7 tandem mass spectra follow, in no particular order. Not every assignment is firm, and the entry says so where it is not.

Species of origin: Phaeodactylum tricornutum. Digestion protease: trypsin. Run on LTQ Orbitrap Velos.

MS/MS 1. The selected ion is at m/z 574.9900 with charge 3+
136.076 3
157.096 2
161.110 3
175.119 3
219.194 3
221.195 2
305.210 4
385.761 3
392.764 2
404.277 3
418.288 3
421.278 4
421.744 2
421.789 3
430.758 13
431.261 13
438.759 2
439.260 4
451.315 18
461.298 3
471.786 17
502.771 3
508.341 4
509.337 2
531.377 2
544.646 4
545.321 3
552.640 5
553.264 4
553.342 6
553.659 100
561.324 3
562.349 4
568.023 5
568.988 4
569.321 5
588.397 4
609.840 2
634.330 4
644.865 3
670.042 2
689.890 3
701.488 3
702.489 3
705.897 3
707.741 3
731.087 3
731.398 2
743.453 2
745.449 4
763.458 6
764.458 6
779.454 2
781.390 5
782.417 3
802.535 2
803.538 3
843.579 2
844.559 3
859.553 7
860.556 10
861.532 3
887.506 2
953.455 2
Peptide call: [+304.2054]-RVPIGDFGAAM[+15.9949]LR
Chance of being right: 45%
Could also be: anything else 55%
Marked peaks: 175.119 y1 | 305.210 cleaved tag | 385.761 b4 2+ | 471.786 b6 2+ | 545.321 b7 2+ | 553.659 parent-CH4SO 3+ | 568.988 parent-H2O 3+ | 569.321 parent-NH3 3+ | 634.330 y6 | 644.865 b10 2+ | 781.390 y7 | 953.455 y9

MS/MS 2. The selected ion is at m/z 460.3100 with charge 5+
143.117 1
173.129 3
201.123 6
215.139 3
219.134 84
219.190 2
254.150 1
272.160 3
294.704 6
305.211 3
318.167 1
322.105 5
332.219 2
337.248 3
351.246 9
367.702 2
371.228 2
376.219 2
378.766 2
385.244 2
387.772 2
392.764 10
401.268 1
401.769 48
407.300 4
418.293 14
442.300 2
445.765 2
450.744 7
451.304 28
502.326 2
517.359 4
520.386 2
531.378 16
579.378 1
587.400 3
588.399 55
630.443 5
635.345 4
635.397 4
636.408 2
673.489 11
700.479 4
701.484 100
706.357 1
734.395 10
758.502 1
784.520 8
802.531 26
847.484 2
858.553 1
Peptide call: unassigned

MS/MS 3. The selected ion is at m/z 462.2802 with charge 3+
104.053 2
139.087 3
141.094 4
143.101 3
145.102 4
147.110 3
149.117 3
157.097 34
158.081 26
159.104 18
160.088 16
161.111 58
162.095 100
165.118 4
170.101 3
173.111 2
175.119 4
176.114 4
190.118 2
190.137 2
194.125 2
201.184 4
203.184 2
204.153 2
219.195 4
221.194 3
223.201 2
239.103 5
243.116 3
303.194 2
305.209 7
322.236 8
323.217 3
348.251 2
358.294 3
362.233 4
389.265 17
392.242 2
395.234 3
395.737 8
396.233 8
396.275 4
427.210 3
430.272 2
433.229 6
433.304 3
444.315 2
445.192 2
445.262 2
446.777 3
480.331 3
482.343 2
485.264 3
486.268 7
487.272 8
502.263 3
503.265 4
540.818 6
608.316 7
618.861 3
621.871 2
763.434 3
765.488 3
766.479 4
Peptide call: [+304.2054]-STDGLK[+304.2054]R
Chance of being right: 40%
Could also be: anything else 60%
Marked peaks: 175.119 y1 | 305.209 cleaved tag | 389.265 y4 2+ | 392.242 b1 | 446.777 y5 2+ | 608.316 b3

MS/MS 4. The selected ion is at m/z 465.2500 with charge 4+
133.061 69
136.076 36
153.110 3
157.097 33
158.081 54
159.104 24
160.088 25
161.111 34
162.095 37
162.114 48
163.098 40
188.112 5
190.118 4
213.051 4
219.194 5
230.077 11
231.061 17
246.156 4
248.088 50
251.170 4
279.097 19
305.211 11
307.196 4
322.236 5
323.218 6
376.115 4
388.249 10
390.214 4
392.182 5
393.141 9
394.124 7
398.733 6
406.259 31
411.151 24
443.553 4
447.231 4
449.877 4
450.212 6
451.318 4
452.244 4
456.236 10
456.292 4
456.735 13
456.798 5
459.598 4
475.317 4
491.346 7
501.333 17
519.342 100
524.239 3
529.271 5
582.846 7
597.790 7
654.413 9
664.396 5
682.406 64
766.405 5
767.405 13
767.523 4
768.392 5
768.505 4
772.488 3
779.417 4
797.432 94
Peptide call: no peptide assigned

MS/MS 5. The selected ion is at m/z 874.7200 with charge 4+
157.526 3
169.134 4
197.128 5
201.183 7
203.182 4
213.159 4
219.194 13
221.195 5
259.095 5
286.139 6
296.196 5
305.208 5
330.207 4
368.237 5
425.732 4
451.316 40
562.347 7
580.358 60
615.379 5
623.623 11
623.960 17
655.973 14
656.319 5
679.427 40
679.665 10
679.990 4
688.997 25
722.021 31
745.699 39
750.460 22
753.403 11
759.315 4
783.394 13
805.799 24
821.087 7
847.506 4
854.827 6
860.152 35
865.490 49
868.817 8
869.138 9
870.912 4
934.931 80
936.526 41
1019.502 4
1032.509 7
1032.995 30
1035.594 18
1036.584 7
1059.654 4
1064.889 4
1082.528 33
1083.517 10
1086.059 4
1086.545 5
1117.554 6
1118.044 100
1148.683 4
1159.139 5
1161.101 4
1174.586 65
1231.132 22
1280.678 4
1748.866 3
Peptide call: [+304.2054]-GYDIPLC[+57.0215]ADM[+15.9949]HFQPVVALLVADAVEK[+304.2054]
Chance of being right: 99%
Could also be: none found
Precursor error: +3.0 ppm; Backbone bonds with an ion: 13 of 25; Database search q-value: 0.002
Marked peaks: 169.134 PV-CO internal | 197.128 PV internal | 213.159 LV internal | 286.139 VAD internal | 296.196 PVV internal | 451.316 y1 | 562.347 y2-H2O | 580.358 y2 | 679.427 y3 | 750.460 y4 | 753.403 b4 | 865.490 y5 | 934.931 b13 2+ | 936.526 y6 | 1032.995 b15 2+ | 1035.594 y7 | 1082.528 b16 2+ | 1118.044 b17 2+ | 1148.683 y8 | 1174.586 b18 2+ | 1231.132 b19 2+

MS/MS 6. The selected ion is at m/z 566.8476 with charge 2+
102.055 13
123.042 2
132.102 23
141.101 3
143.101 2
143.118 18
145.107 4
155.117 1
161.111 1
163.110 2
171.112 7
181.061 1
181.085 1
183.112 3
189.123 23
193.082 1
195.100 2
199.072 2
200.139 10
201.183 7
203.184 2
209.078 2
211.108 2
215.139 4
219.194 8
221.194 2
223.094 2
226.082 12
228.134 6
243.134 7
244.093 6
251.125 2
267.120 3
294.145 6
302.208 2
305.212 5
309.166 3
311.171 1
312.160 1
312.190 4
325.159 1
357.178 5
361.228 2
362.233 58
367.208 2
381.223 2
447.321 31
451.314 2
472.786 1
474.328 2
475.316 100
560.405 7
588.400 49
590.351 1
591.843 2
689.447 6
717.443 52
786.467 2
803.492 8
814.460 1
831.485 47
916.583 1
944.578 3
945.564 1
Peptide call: [+304.2054]-GILENLGL
Chance of being right: 90%
Could also be: none found
Precursor error: +0.0 ppm; Backbone bonds with an ion: 7 of 7; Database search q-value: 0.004
Marked peaks: 102.055 immonium E | 132.102 y1 | 171.112 y2-H2O | 189.123 y2 | 200.139 NL-CO internal | 215.139 LE-CO internal | 226.082 EN-H2O internal | 228.134 NL internal | 243.134 LE internal | 244.093 EN internal | 302.208 y3 | 305.212 cleaved tag | 357.178 LEN internal | 362.233 b1 | 447.321 a2 | 475.316 b2 | 560.405 a3 | 588.400 b3 | 689.447 a4 | 717.443 b4 | 803.492 a5 | 814.460 b5-NH3 | 831.485 b5 | 944.578 b6

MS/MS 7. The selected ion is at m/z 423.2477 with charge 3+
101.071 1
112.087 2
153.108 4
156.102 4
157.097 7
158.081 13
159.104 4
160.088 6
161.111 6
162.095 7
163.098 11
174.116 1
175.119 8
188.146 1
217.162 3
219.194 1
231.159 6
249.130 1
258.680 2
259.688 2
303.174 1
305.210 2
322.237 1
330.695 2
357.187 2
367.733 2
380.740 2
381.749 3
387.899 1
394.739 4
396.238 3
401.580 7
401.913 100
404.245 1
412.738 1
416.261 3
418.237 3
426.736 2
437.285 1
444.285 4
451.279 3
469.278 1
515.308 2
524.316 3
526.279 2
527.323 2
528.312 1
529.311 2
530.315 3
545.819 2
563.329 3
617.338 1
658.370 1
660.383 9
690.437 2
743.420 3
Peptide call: [+304.2054]-RM[+15.9949]PFLQR
Chance of being right: 90%
Could also be: none found
Precursor error: +3.1 ppm; Backbone bonds with an ion: 6 of 6; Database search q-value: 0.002
Marked peaks: 101.071 immonium Q | 112.087 immonium R-NH3 | 175.119 y1 | 231.159 b1 2+ | 303.174 y2 | 305.210 cleaved tag | 330.695 y5 2+ | 401.913 parent-CH4SO 3+ | 416.261 y3 | 426.736 b4 2+ | 563.329 y4 | 660.383 y5 | 743.420 y6-CH4SO